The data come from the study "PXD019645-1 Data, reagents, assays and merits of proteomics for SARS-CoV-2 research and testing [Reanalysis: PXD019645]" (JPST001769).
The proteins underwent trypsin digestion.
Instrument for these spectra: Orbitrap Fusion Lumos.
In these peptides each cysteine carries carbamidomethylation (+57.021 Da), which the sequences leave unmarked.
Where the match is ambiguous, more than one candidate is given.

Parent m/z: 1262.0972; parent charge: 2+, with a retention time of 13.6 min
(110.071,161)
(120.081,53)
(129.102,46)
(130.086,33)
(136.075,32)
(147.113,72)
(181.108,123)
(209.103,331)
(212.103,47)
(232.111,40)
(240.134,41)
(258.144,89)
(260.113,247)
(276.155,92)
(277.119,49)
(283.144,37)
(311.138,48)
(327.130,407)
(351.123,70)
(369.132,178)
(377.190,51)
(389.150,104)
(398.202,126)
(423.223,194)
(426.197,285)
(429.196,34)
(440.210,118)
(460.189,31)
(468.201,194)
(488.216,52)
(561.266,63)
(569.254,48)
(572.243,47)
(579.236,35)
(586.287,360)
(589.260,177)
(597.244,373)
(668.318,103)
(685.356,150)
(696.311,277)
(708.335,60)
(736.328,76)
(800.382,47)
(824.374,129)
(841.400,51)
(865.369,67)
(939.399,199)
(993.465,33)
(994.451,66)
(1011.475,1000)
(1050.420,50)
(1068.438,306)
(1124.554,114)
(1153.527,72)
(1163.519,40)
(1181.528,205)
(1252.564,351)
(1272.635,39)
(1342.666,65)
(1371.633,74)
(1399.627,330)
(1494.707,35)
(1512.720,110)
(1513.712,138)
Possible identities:
  HACVEVQDEIAFIPNDVYFEK | very strong, 99%
Mods: only the fixed ones | Chemical formula: C114H167N27O36S | Calculated monoisotopic mass: 2522.1788 Da | Intensity explained: 91% | Bond coverage: 18 of 20 | Neutral mass: 2522.180 Da | Stretches of unproven order: H1-A2, P14-N15
Annotated peaks: 1011.475 = y8, 327.130 = int. PND, 597.244 = b5, 586.287 = y4, 1252.564 = b11, 209.103 = b2, 1399.627 = b12, 1068.438 = b9, 426.197 = int. PNDV, 696.311 = b6, 1181.528 = b10, 939.399 = b8, 423.223 = y3, 468.201 = b4, 369.132 = b3, 589.260 = int. PNDVY, 110.071 = immonium H, 685.356 = y5, 1513.712 = b13 M+1, 824.374 = b7, 181.108 = a2, 440.210 = a4, 1124.554 = y9, 1512.720 = b13, 389.150 = int. CVE, 668.318 = a6, 276.155 = y2, 258.144 = y2-H2O, 736.328 = int. PNDVYF, 1371.633 = a12, 147.113 = y1, 1153.527 = a10, 351.123 = b3-H2O, 994.451 = y8-NH3, 1342.666 = y11, 120.081 = immonium F, 488.216 = int. CVEV, 841.400 = y14-H2O²⁺, 1050.420 = b9-H2O, 277.119 = int. FE, 569.254 = y4-NH3, 311.138 = int. YF, 800.382 = y6, 212.103 = int. PN, 129.102 = y1-H2O, 1163.519 = b10-H2O, 283.144 = int. YF-CO, 579.236 = b5-H2O, 1494.707 = b13-H2O, 429.196 = int. DEIA, 993.465 = y8-H2O, 130.086 = y1-NH3, 136.075 = immonium Y, 460.189 = int. ACVE